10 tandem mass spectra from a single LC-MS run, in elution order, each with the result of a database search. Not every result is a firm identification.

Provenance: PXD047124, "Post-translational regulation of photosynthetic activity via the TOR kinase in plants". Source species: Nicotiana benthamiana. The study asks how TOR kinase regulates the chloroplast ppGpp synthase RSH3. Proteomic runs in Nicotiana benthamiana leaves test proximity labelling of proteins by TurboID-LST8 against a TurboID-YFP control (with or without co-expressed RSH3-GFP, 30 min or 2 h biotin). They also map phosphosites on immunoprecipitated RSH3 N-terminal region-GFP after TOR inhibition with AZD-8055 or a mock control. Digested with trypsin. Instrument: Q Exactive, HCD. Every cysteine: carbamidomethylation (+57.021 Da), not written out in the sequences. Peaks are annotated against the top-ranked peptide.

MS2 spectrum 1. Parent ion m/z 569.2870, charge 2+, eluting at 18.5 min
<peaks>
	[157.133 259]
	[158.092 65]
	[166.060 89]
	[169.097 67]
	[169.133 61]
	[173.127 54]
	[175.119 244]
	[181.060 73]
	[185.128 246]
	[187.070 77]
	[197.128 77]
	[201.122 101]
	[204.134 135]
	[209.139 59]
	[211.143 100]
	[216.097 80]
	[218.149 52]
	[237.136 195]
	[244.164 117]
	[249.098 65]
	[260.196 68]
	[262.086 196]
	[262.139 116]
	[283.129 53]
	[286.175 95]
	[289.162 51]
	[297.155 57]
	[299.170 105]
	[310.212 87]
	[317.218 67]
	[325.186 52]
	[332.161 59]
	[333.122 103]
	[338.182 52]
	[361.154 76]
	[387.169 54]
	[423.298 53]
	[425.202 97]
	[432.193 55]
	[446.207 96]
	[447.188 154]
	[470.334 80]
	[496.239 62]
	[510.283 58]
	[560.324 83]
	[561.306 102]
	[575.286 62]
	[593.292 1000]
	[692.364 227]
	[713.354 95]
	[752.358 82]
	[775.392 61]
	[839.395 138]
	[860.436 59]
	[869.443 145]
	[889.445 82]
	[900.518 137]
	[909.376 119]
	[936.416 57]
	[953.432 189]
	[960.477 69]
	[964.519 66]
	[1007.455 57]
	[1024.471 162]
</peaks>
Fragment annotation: y2 = 262.14; y3 = 425.20; y4 = 496.24; y5 = 593.29; y6 = 692.36; y7 = 839.40; y8 = 953.43; y9 = 1024.47; b2 = 185.13; b3 = 299.17; b4 = 446.21; y5-18 = 575.29; y7-64 = 775.39; y8-64 = 889.45; y8-17 = 936.42; y9-64 = 960.48; y9-17 = 1007.46; a2 = 157.13; int. PA = 169.10; int. VP-28 = 169.13; int. VP = 197.13; int. NM(ox) = 262.09; int. PAY = 332.16; int. ANM(ox) = 333.12; int. NM(ox)V = 361.15; int. ANM(ox)V = 432.19; int. PAYD = 447.19
Proposed sequence: IANM(ox)VPAYDK
Confidence: almost certain
Runners-up: none found
Error: +5.1 ppm
Matched intensity: 55%
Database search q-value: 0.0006
Stretches of unproven order: D9-K10

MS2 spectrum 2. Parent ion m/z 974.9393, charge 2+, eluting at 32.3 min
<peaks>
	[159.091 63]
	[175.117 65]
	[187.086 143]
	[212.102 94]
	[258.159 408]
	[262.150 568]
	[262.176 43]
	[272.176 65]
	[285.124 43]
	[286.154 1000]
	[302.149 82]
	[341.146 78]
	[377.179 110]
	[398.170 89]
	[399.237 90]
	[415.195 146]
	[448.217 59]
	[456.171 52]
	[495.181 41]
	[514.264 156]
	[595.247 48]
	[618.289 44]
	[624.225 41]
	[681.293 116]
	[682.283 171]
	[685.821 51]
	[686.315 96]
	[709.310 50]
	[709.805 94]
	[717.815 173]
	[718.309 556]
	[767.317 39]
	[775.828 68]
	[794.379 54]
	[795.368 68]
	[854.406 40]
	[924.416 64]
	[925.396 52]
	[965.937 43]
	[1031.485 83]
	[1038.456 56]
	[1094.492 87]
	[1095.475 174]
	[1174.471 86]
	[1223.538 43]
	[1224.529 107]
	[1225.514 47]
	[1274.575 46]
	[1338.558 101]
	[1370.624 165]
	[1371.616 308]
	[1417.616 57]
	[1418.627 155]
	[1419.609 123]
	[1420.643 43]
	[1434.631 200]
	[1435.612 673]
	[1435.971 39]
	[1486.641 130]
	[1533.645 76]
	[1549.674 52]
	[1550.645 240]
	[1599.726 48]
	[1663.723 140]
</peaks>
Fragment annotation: y1 = 175.12; y2 = 262.15; y3 = 377.18; y4 = 448.22; y5 = 595.25; y6 = 682.28; y7 = 795.37; y8 = 924.42; y9 = 1038.46; y10 = 1095.48; y11 = 1224.53; y12 = 1338.56; y13 = 1435.61; y13^2 = 718.31; y14 = 1550.65; y14^2 = 775.83; y15 = 1663.72; y16^2 = 925.40; b2 = 286.15; b3 = 399.24; b4 = 514.26; b7 = 854.41; y6-64 = 618.29; y13-64 = 1371.62; y13-18 = 1417.62; y13-64^2 = 686.32; y13-18^2 = 709.31; y13-17^2 = 709.81; y14-64 = 1486.64; y14-17^2 = 767.32; y15-64 = 1599.73; a2 = 258.16; p-18^2 = 965.94; int. PN = 212.10; int. PNE = 341.15; int. PNEG = 398.17; int. WLD = 415.20; int. DPNE = 456.17; imm(W) = 159.09
Proposed sequence: VWLDPNEGNEISM(ox)AN(deam)SR
Confidence: almost certain
Runners-up: none found
Error: +0.4 ppm
Matched intensity: 75%
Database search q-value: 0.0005
Stretches of unproven order: none

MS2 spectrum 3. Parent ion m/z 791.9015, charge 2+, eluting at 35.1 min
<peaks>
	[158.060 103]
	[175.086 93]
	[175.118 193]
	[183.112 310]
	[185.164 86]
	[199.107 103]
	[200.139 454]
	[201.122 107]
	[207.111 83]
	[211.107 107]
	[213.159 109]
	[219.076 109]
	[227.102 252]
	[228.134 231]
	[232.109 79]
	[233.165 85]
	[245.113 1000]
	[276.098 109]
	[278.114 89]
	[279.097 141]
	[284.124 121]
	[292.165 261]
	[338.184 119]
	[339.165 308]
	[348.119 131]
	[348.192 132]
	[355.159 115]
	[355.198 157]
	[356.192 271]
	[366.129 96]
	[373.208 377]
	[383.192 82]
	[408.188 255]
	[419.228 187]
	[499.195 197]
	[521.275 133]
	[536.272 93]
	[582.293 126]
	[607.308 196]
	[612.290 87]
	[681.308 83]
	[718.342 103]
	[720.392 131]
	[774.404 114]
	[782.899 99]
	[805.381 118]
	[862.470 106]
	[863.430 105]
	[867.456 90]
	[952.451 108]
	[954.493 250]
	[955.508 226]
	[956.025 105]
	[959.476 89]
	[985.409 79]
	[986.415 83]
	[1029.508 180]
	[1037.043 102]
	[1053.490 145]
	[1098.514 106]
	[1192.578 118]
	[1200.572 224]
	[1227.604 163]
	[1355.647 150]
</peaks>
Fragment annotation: y2 = 245.11; y3 = 373.21; y4 = 536.27; y5 = 607.31; y6 = 720.39; y7 = 867.46; y8 = 954.49; y10 = 1227.60; b2 = 228.13; b3 = 356.19; y2-18 = 227.10; y3-18 = 355.20; b2-17 = 211.11; b3-18 = 338.18; b3-17 = 339.17; b4-17 = 499.20; b9-18 = 1029.51; b10-18 = 1192.58; a2 = 200.14; p-18^2 = 782.90; int. IS-18 = 183.11; int. IS = 201.12; int. YK = 292.17; int. ISF = 348.19; int. SFIA = 419.23
Proposed sequence: QVQCISFIAYKPE
Confidence: almost certain
Runners-up: none found
Error: +1.5 ppm
Matched intensity: 56%
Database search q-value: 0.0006
Stretches of unproven order: Q1-V2, C4-I5, P12-E13

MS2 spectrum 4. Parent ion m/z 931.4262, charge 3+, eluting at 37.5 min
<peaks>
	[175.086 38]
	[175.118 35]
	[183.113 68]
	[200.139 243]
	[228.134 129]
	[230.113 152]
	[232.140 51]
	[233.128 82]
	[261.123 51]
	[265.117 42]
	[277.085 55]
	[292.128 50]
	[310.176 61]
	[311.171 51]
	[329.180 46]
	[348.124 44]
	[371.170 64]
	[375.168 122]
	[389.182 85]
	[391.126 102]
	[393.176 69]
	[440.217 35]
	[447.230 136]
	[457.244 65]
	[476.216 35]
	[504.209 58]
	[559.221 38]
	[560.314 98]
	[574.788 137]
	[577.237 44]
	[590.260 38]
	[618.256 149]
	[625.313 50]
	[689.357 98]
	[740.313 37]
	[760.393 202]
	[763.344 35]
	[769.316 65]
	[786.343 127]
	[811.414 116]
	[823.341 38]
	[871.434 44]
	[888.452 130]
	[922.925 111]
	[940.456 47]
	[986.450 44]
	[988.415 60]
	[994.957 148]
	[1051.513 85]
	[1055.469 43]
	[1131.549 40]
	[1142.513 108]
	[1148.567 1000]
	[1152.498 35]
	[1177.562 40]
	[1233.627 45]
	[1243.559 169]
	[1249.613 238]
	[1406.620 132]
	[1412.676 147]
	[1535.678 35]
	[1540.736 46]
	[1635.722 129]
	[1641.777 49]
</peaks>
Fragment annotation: y1 = 175.12; y2 = 232.14; y4 = 447.23; y5 = 560.31; y6 = 689.36; y7 = 760.39; y8 = 888.45; y9 = 1051.51; y10 = 1148.57; y10^2 = 574.79; y11 = 1249.61; y11^2 = 625.31; y12 = 1412.68; y13 = 1540.74; y14 = 1641.78; b2 = 228.13; b8 = 988.42; y10-17 = 1131.55; a2 = 200.14; int. TQ = 230.11; int. PY-28 = 233.13; int. PY = 261.12; int. YT = 265.12; int. QY = 292.13; int. ISQ-18 = 311.17; int. ISQ = 329.18; int. YTQ-18 = 375.17; int. PYQ = 389.18; int. YTQ = 393.18
Proposed sequence: NIMENPAW(diox)YTQYTPYQAEISQGR
Confidence: about even
Runners-up: NIM(diox)ENPAWYTQYTPYQAEISQGR, less likely
Same sequence; the site is what is uncertain.

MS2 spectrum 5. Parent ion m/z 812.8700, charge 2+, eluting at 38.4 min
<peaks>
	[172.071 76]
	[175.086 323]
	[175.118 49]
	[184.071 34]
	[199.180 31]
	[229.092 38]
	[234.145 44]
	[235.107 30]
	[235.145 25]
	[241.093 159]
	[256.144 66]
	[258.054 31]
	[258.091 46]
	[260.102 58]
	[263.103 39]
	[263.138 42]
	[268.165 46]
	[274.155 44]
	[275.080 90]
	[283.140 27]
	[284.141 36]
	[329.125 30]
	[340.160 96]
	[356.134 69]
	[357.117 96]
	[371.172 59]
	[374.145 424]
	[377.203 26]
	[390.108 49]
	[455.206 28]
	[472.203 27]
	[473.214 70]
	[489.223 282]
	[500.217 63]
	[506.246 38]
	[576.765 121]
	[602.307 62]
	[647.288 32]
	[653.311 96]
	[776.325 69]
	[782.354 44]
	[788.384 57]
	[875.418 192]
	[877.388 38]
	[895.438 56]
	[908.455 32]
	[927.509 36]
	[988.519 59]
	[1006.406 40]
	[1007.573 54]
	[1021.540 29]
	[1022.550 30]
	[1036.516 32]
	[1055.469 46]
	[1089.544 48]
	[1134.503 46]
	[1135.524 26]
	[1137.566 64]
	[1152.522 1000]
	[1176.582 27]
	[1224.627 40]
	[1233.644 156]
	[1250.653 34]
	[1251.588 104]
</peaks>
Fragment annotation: y1 = 175.12; y4 = 489.22; y5 = 602.31; y6 = 788.38; y7 = 875.42; y9 = 1089.54; y10 = 1176.58; b2 = 263.10; a2 = 235.11
Proposed sequence: FDEGSTISWIPCGR
Confidence: highly likely
Runners-up: none found
Error: -6.0 ppm
Matched intensity: 15%
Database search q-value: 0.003
Stretches of unproven order: F1-D2, E3-G4, T6-I7, P11-G13

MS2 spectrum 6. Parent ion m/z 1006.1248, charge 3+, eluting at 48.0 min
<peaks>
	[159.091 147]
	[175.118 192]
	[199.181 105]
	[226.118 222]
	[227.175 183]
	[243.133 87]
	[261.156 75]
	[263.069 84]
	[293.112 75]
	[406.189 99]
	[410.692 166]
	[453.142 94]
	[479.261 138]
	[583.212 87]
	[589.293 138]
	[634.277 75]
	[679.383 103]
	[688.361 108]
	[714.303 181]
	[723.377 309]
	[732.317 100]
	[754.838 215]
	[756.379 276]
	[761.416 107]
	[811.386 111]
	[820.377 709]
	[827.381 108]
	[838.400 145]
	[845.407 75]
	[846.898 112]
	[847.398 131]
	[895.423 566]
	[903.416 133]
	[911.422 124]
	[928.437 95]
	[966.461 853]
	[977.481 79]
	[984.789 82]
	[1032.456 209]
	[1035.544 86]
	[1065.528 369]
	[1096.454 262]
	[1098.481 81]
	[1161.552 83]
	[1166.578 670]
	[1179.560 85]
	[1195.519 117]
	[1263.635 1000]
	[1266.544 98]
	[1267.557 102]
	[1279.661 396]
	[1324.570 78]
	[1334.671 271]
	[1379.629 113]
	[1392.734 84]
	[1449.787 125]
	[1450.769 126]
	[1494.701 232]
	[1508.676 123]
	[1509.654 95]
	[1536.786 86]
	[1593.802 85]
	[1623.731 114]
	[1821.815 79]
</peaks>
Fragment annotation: y1 = 175.12; y3 = 406.19; y9 = 1096.45; y10 = 1195.52; y11 = 1324.57; b2 = 263.07; b11 = 1266.54; b12 = 1379.63; b13 = 1508.68; b13^2 = 754.84; b14^2 = 811.39; b15^2 = 846.90; b16 = 1821.82; b16^2 = 911.42; b15-17^2 = 838.40; b19-17^2 = 1098.48; p-64^3 = 984.79; b15^2 isotope = 847.40; b11 isotope = 1267.56
Proposed sequence: DM(ox)SQADFGRLEIELAEVEM(diox)PGLMACR
Confidence: less likely
Runners-up: DM(ox)SQADFGRLEIELAEVEMPGLM(diox)ACR, less likely
Same sequence; the site is what is uncertain.

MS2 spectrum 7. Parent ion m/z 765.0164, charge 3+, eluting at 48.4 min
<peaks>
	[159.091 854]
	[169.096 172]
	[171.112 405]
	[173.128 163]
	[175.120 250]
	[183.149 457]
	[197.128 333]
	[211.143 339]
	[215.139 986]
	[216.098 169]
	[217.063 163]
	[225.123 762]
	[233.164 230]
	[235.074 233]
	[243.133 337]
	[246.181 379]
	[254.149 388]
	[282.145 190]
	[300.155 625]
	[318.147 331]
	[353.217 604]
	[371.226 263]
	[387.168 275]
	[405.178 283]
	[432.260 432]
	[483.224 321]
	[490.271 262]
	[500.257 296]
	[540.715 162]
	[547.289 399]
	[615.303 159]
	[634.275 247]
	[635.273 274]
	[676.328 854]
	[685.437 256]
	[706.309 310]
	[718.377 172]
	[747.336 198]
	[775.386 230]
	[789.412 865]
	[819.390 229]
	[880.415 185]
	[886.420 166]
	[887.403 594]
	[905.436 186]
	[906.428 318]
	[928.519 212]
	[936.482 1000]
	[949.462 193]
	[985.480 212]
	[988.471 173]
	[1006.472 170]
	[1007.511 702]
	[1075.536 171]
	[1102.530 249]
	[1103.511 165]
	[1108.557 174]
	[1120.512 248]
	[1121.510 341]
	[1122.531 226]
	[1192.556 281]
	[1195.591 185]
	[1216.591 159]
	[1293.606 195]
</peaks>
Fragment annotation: y2 = 246.18; y3 = 432.26; y4 = 547.29; y5 = 676.33; y6 = 789.41; y7 = 936.48; y8 = 1007.51; y9 = 1108.56; y10 = 1195.59; b2 = 171.11; b3 = 318.15; b4 = 405.18; b3-64 = 254.15; b4-18 = 387.17; b5-18 = 500.26; imm(W) = 159.09
Proposed sequence: GLM(ox)SLPADGSESTAFIEDWVK plus an aluminium ion in place of three protons (+23.958 Da), site not determined
Confidence: highly likely
Runners-up: none found

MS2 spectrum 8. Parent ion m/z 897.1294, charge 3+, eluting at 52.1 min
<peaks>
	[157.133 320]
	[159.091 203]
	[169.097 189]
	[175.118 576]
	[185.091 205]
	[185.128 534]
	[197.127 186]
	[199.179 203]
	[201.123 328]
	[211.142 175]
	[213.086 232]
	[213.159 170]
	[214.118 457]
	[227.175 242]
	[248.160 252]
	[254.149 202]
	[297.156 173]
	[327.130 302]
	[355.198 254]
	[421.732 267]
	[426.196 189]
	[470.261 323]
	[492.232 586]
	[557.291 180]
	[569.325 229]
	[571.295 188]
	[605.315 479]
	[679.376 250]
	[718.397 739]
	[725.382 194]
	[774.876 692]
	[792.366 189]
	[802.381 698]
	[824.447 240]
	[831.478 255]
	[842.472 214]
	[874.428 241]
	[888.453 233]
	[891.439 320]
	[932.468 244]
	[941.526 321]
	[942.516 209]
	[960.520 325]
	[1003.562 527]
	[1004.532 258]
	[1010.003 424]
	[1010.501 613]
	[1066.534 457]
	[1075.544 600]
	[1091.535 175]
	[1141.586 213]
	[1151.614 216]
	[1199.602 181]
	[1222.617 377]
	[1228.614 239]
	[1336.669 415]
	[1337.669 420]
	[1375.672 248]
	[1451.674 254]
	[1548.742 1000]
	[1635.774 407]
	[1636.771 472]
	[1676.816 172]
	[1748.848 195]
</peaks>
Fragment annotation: nothing assigned
Proposed sequence: no confident match

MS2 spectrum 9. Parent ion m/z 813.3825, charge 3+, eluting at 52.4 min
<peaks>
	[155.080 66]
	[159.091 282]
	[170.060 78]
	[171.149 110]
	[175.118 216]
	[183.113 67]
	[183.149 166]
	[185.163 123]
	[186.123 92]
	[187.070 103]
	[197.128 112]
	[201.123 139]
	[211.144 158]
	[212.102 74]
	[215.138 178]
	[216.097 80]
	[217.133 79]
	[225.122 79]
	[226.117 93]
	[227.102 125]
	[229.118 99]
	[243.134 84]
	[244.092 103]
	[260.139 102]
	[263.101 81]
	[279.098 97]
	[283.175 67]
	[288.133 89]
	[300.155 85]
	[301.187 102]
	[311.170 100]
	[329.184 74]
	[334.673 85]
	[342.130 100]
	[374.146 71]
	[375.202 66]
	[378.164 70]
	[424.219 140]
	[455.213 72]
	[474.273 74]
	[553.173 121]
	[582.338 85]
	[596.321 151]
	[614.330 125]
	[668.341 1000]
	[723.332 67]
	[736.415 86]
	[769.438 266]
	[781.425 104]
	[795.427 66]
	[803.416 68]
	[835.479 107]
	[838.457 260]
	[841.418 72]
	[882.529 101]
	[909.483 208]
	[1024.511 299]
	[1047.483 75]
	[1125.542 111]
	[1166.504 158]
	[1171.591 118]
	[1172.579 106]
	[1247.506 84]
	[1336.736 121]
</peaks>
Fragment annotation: y4 = 424.22; y6 = 668.34; y6^2 = 334.67; y7 = 781.43; y9 = 909.48; y10 = 1024.51; b4 = 329.18; b6 = 614.33; b10 = 1166.50; b3-18 = 212.10; b4-18 = 311.17; b6-18 = 596.32; a4 = 301.19; int. DAG = 244.09; int. YDV = 378.16; int. NCYD = 553.17; imm(W) = 159.09
Proposed sequence: AGTVWVNCYDVFDAGIPFGGYK picked at isotope +2
Confidence: highly likely
Runners-up: none found
Matched intensity: 39%
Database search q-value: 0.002
Stretches of unproven order: A1-V4, W5-V6, N7-D10, V11-F12, A14-G15, P17-F18, G19-K22

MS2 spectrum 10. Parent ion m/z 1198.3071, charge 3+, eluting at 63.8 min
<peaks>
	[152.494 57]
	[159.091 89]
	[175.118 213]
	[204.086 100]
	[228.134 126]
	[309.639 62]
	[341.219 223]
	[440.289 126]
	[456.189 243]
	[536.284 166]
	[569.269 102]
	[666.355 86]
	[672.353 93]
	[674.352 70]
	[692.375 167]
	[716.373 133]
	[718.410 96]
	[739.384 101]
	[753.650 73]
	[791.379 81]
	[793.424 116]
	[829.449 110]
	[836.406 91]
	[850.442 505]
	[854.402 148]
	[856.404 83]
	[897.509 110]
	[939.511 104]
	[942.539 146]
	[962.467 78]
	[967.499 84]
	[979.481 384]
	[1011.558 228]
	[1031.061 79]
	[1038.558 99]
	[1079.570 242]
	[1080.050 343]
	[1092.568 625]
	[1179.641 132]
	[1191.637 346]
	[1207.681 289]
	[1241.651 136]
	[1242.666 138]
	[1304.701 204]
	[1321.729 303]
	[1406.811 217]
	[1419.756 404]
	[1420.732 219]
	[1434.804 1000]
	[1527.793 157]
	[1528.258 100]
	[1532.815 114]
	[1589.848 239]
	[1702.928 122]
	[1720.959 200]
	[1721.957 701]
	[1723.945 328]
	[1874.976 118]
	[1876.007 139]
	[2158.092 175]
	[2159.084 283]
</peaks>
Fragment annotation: y1 = 175.12; y4 = 536.28; y6 = 692.38; y7 = 793.42; y8 = 850.44; y9 = 979.48; y10 = 1092.57; y11 = 1191.64; y12 = 1304.70; y13 = 1419.76; y14 = 1532.82; y15 = 1589.85; y16 = 1702.93; y18 = 1874.98; y20 = 2158.09; y20^2 = 1079.57; y23^2 = 1242.67; b3 = 341.22; b4 = 440.29; b8 = 897.51; b9 = 1011.56; b11 = 1207.68; b12 = 1321.73; b13 = 1434.80; y6-18 = 674.35; y9-17 = 962.47; a13 = 1406.81; int. QV = 228.13; int. PWGD = 456.19; int. PWGDL = 569.27; imm(W) = 159.09; y20 isotope = 2159.08
Proposed sequence: VIQVVSDRNPVNLPWGDLGIDLVIEGTGVFVDR picked at isotope +1
Confidence: about even
Runners-up: none found